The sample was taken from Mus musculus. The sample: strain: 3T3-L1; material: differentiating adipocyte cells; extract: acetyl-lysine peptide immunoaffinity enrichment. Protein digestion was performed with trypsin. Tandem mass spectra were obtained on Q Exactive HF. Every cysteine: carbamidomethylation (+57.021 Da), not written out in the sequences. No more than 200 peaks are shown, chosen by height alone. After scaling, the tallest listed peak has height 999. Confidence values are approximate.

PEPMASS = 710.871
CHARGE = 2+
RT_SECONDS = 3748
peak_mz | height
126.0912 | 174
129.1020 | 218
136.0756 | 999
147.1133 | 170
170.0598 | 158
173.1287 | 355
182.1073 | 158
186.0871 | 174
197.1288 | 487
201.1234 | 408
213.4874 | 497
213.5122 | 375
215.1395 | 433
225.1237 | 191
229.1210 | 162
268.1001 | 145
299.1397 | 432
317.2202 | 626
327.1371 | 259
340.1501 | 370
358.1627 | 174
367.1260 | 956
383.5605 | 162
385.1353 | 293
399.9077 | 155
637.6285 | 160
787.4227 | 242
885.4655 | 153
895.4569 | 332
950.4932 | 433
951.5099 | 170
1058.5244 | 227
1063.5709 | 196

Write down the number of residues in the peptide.
Peptide length = 11 residues.

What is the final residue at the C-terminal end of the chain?
It is lysine (K).

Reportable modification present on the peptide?
Yes, the peptide carries acetylation on K10.

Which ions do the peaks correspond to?
* 147.11 = y_1
* 317.22 = y_2
* 787.42 = y_6
* 950.49 = y_7
* 1063.57 = y_8
* 358.16 = b_3
* 129.10 = y_1-H2O
* 225.12 = b_2-H2O
* 340.15 = b_3-H2O
* 215.14 = a_2
* 126.09 = immonium K(ac)-NH3
* 136.08 = immonium Y

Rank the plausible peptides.
* ELDLYDNQIK(ac)K, 0.99

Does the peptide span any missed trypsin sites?
None.

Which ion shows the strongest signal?
That peak, m/z 136.0756, is immonium Y: the immonium ion of tyrosine.